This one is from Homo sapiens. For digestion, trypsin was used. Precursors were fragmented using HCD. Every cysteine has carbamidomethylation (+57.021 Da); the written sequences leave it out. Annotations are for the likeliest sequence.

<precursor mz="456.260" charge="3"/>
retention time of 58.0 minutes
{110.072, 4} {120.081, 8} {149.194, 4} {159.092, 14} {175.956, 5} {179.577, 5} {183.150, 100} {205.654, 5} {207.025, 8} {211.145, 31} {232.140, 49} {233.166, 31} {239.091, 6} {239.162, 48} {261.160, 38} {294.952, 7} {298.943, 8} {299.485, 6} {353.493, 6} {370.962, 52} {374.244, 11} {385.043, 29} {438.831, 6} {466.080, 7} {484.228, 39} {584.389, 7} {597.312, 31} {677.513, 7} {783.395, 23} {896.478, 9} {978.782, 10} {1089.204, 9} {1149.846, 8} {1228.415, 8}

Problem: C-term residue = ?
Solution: R, arginine.

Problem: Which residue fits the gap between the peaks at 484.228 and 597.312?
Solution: The gap is 113.084, which matches leucine or isoleucine (L/I), residue mass 113.084.

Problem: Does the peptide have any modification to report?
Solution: Yes, it has deamidation on N9.

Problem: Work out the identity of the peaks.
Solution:
m/z 183.150: a2
m/z 232.140: y2
m/z 484.228: y4
m/z 261.160: int(LF)
m/z 211.145: b2
m/z 233.166: int(LF-CO)
m/z 597.312: y5
m/z 783.395: y6
m/z 159.092: imm(W)
m/z 374.244: int(LFL)
m/z 896.478: y7
m/z 120.081: imm(F)
m/z 584.389: b5
m/z 110.072: imm(H)

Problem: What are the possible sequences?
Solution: PLFLLWLHN(+0.98)GR 99%